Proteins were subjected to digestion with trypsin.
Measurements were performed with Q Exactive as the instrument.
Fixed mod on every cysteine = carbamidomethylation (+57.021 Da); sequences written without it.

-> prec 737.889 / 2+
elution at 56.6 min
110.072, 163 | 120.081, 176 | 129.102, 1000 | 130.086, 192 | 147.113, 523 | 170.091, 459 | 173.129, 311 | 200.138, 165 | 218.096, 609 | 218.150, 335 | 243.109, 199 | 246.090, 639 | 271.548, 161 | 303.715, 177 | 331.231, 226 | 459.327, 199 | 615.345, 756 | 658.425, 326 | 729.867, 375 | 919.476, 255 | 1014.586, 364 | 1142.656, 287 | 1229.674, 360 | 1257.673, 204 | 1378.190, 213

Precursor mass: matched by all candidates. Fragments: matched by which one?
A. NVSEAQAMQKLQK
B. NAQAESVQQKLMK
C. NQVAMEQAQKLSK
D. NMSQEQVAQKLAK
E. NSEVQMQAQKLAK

NMSQEQVAQKLAK, option D. Totals of matched b and y ions: 1 for A, 1 for B, 2 for C, 10 for D and 5 for E.

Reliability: 99%
Annotated peaks:
y1-18: 129.102
y1-17: 130.086
y1: 147.113
y2-18: 200.138
a2: 218.096
y2: 218.150
b2: 246.090
y3: 331.231
y4: 459.327
y11^2: 615.345
y6: 658.425
y9: 1014.586
y10: 1142.656
y11: 1229.674